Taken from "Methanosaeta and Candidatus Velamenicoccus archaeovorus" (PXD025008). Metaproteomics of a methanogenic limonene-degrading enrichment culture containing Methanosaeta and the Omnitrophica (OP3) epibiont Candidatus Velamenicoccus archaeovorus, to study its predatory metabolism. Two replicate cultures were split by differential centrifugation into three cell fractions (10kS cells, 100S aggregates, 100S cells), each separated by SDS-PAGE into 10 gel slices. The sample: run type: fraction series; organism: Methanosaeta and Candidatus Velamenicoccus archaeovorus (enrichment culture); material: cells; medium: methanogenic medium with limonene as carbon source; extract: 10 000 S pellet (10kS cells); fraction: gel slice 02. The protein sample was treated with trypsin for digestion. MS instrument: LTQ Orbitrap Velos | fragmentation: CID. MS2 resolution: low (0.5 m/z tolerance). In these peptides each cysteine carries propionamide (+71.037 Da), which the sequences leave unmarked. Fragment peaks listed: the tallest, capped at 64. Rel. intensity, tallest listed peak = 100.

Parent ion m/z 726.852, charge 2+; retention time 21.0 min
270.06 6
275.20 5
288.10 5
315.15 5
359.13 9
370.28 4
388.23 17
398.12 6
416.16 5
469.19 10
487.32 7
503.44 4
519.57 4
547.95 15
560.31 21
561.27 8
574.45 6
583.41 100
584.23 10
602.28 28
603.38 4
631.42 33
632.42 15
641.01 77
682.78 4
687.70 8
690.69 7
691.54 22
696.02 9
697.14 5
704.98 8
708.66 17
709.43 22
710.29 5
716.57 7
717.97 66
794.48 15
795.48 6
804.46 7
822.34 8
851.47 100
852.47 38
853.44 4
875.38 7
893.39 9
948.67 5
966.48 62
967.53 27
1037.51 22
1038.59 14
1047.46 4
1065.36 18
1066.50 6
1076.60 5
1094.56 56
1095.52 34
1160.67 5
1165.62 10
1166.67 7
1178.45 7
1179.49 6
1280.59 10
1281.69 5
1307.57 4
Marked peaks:
y2 +KK	275.20
y3 +I	388.23
y4 +D	503.44
y5 +G	560.31
y6 +A	631.42
y7 +Y	794.48
y8 +G	851.47
y9 +D	966.48
y10 +A	1037.51
y11 +G	1094.56
y11^2	547.95
y12 +A	1165.62
y12^2	583.41
y13 +D	1280.59
y13^2	641.01
y14^2 +T	691.54
b3 +ATD	288.10
b4 +A	359.13
b5 +G	416.16
b6 +A	487.32
b7 +D	602.28
b9 +GY	822.34
b10 +A	893.39
b12 +GD	1065.36
b13 +I	1178.45
y3-18	370.28
y11-18	1076.60
b3-18	270.06
b5-18	398.12
b6-18	469.19
b9-18	804.46
b10-18	875.38
b12-18	1047.46
prec-18^2	717.97
y5 13C	561.27
b7 13C	603.38
y6 13C	632.42
y7 13C	795.48
y8 13C	852.47
y9 13C	967.53
y10 13C	1038.59
b12 13C	1066.50
y11 13C	1095.52
y12 13C	1166.67
b13 13C	1179.49
y13 13C	1281.69
Possible peptides:
1. ATDAGADGYAGDIKK, probability 99%
Monoisotopic mass: 1451.6892 Da